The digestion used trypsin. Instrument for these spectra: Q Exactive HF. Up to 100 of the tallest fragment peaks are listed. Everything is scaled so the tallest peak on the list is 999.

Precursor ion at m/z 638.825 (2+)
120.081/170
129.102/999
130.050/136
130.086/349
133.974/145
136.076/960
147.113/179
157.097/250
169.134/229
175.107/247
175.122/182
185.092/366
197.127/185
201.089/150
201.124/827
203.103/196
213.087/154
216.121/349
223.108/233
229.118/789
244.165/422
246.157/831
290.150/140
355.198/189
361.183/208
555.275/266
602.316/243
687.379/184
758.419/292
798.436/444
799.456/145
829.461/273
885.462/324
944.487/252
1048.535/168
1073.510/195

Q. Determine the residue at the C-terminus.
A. K (lysine).

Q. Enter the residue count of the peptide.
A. Its length is 12 residues.

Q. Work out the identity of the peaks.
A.
147.113  y1
244.165  y2
602.316  y6
798.436  y8
885.462  y9
1048.535  y10
229.118  b2
129.102  y1-H2O
130.086  y1-NH3
355.198  y3-H2O
201.124  a2
157.097  int VG
169.134  int PV-CO
185.092  int SP
197.127  int PV
201.089  int AE
555.275  int PVGTAE
136.076  Y immonium

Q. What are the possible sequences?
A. VEYSPVGTAEPK
Estimated confidence: firm
Also possible: none

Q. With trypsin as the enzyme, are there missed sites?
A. None present.